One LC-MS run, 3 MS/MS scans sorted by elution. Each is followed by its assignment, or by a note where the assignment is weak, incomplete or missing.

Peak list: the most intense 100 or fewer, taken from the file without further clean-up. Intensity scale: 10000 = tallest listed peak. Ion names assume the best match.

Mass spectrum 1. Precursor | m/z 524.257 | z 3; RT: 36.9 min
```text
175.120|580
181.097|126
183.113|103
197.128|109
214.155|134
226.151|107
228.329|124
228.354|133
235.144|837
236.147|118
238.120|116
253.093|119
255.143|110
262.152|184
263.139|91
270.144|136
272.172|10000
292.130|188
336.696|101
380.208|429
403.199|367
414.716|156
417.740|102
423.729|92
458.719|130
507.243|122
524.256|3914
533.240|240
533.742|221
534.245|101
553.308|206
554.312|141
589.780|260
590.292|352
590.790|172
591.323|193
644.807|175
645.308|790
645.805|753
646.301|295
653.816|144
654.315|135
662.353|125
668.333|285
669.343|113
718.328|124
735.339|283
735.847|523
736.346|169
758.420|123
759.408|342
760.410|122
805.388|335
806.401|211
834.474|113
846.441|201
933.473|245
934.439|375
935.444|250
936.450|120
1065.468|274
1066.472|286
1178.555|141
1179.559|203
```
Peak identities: y1 175.120, a2 235.144, a2 M+1 236.147, b2 263.139, y6²⁺ 403.199, y7-H2O²⁺ 458.719, y8²⁺ 533.240, y8²⁺ M+1 533.742, y8²⁺ M+2 534.245, y4 553.308, y4 M+1 554.312, y9²⁺ 589.780, y10-H2O²⁺ 644.807, y10-NH3²⁺ 645.308, y10-NH3²⁺ M+1 645.805, y10-NH3²⁺ M+2 646.301, y10²⁺ 653.816, y10²⁺ M+1 654.315, y5 668.333, y5 M+1 669.343, y11²⁺ 735.339, y11²⁺ M+1 735.847, y11²⁺ M+2 736.346, y6 805.388, y7 934.439, y7 M+1 935.444, y7 M+2 936.450, y8 1065.468, y8 M+1 1066.472, y9 1178.555, y9 M+1 1179.559
Likeliest peptide: VYQLMEHDSYKR with an M+2 precursor
Match confidence: 99%

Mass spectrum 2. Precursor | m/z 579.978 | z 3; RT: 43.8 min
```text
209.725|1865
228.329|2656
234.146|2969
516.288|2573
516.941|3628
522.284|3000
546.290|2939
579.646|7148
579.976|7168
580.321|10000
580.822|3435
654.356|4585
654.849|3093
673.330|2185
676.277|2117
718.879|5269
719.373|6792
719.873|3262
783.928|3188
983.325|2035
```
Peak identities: y2 234.146, y9²⁺ 516.288, y13³⁺ 522.284, precursor³⁺ 579.646, precursor³⁺ M+1 579.976, y11²⁺ 654.356, y12²⁺ 718.879
Likeliest peptide: TAKEFETRLQGIESK with an M+1 precursor
Match confidence: 90%

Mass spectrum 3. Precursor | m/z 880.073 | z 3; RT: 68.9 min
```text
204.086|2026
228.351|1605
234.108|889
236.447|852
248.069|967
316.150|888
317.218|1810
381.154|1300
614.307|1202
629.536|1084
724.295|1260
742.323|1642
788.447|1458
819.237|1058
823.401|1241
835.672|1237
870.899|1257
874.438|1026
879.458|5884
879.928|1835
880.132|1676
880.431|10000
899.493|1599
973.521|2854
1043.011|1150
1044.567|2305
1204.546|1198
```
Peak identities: TVD internal 316.150, y3 317.218, b3 381.154, b6-H2O 724.295, b6 742.323, y8 788.447, y9-NH3 899.493, y10 973.521, y11 1044.567, b10 1204.546
Likeliest peptide: [Carbamyl]-AHEPTYFTVDC[Carbamidomethyl]TEAGQGDVSIGIK
Match confidence: 40%
Other contenders: something else, probability 60%

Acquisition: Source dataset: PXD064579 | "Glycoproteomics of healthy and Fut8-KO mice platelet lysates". Sample species: Mus musculus. The study checks by N-glycoproteomics whether knocking out Fut8, the enzyme that adds core fucose, removes core fucosylation from mouse platelet proteins. Platelet lysates from healthy wild-type mice (n = 3) and Fut8 knockout mice (n = 3) were compared. Platelet lysate proteins reduced, alkylated, trypsin digested, desalted on R3-C18 SPE, glycopeptides enriched by ZIC-HILIC-C8 SPE; nanoLC C18 75 min gradient, Orbitrap Exploris 480 positive mode DDA top10 HCD. Experimental condition: material: platelet lysate; extract: HILIC glycopeptide enrichment of tryptic peptides. Enzyme: trypsin. Run on Orbitrap Exploris 480, fragmented with HCD.